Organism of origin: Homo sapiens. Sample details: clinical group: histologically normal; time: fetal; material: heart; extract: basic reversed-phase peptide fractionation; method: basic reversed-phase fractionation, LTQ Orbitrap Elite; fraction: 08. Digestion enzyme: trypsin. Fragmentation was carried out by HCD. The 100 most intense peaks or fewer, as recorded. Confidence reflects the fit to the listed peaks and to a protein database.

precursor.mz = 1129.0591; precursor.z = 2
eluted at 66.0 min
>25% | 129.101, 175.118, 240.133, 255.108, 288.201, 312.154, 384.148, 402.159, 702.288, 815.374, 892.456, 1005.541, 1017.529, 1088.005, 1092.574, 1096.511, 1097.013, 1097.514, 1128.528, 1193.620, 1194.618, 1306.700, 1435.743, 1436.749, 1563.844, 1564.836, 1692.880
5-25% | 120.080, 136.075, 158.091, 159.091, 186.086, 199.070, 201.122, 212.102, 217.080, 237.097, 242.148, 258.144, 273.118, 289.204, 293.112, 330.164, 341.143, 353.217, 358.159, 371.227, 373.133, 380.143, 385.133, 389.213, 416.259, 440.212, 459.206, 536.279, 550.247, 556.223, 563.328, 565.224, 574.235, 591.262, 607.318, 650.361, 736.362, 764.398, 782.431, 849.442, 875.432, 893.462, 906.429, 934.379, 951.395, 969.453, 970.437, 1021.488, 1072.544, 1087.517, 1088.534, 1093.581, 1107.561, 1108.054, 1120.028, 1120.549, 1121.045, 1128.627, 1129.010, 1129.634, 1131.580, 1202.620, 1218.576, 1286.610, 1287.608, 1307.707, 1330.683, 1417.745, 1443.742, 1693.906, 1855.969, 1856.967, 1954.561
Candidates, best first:
1. [+43.0058]-AASEYEKEITSLQNSFQLR 0.99
PTMs: carbamylation on the N-terminus
Molecular formula: C97H153N27O35
Monoisotopic mass: 2256.1022 Da
Error: +0.6 ppm
Matched intensity: 55%
Cleavages seen: 17 of 18
Taxon: Homo sapiens
Order not fixed by the main ion series: A1-A2
Fragment assignments: 120.080 (imm F), 136.075 (imm Y), 158.091 (a2), 175.118 (y1), 186.086 (b2), 199.070 (SE-H2O internal), 201.122 (SL internal), 217.080 (SE internal), 240.133 (EK-H2O internal), 242.148 (LQ internal), 255.108 (b3-H2O), 258.144 (EK internal), 273.118 (b3), 288.201 (y2), 289.204 (y2 iso1), 293.112 (EY internal), 353.217 (KEI-H2O internal), 371.227 (KEI internal), 380.143 (SEY internal), 384.148 (b4-H2O), 402.159 (b4), 416.259 (y3), 550.247 (EYEK internal), 563.328 (y4), 565.224 (b5), 650.361 (y5), 764.398 (y6), 782.431 (y13(2+)), 875.432 (y7-NH3), 892.456 (y7), 893.462 (y7 iso1), 934.379 (b8-NH3), 951.395 (b8), 1005.541 (y8), 1092.574 (y9), 1093.581 (y9 iso1), 1120.549 (precursor-NH3(2+)), 1121.045 (precursor-NH3(2+) iso1), 1193.620 (y10), 1194.618 (y10 iso1), 1306.700 (y11), 1307.707 (y11 iso1), 1417.745 (y12-H2O), 1435.743 (y12), 1436.749 (y12 iso1), 1563.844 (y13), 1564.836 (y13 iso1), 1692.880 (y14)